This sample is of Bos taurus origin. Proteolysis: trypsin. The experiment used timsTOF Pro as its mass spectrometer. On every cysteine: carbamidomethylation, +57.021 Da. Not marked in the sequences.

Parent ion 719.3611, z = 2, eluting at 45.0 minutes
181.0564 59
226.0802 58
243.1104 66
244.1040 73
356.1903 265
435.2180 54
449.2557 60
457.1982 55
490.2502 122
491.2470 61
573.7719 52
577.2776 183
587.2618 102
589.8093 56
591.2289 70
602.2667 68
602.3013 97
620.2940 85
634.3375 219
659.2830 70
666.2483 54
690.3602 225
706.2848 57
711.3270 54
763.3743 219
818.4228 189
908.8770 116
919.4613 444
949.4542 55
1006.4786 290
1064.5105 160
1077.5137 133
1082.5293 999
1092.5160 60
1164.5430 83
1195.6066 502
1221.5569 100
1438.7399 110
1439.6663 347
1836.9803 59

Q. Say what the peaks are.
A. 1082.5293 (y9), 1195.6066 (y10), 919.4613 (y8), 356.1903 (b3), 690.3602 (y6), 818.4228 (y7), 577.2776 (y5), 1064.5105 (y9-H2O), 1077.5137 (b9), 490.2502 (y4), 602.3013 (b5-H2O), 620.2940 (b5), 243.1104 (b2), 226.0802 (b2-NH3), 589.8093 (y10-NH3++)

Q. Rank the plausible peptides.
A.
1. NQIYTQLSEVDK (prob. 0.99)
Probably mixed in: FAGSAGWEGTESLK, charge 2, m/z 720.34; its peaks: 634.3375 (y6), 763.3743 (y7), 949.4542 (y8), 1006.4786 (y9), 1164.5430 (y11)